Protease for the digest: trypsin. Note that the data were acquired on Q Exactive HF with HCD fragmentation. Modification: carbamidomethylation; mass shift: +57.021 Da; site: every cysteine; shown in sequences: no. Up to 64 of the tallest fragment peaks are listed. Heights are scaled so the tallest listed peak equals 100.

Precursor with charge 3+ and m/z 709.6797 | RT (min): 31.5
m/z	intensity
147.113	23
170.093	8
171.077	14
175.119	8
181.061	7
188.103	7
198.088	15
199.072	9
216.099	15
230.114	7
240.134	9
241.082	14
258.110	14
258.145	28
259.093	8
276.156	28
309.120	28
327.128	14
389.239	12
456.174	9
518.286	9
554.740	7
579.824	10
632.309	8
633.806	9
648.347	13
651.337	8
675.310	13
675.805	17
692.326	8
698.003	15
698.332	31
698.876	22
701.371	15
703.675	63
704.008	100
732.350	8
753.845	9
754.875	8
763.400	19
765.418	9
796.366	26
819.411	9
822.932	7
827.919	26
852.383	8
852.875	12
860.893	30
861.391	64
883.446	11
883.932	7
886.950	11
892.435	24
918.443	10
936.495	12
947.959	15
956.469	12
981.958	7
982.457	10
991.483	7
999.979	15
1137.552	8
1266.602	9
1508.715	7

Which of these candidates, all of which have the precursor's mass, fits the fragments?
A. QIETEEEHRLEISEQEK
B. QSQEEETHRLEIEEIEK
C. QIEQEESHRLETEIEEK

Candidate B, QSQEEETHRLEIEEIEK.

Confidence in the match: 0.99
Explained peaks: [(704.008, "p-NH3 3+"), (861.391, "b14-NH3 2+"), (703.675, "p-H2O 3+"), (860.893, "b14-H2O 2+"), (258.145, "y2-H2O"), (276.156, "y2"), (827.919, "y13 2+"), (796.366, "b13-H2O 2+"), (892.435, "y14 2+"), (147.113, "y1"), (698.876, "y11 2+"), (763.400, "y12 2+"), (675.805, "b11-NH3 2+"), (198.088, "b2-H2O"), (999.979, "y16 2+"), (216.099, "b2"), (947.959, "y15-NH3 2+"), (258.110, "QE internal"), (327.128, "b3-NH3"), (241.082, "EE-H2O internal"), (648.347, "y10 2+"), (675.310, "b11-H2O 2+"), (956.469, "y15 2+"), (389.239, "y3"), (883.446, "y14-H2O 2+"), (982.457, "b16-NH3 2+"), (579.824, "y9 2+"), (819.411, "y13-NH3 2+"), (456.174, "b4-NH3"), (199.072, "b2-NH3"), (518.286, "y4"), (754.875, "y12-NH3 2+"), (259.093, "EE internal"), (732.350, "b12-NH3 2+"), (991.483, "y16-NH3 2+"), (981.958, "b16-H2O 2+"), (554.740, "b9-NH3 2+"), (883.932, "y14-NH3 2+"), (230.114, "QE-CO internal"), (188.103, "a2")]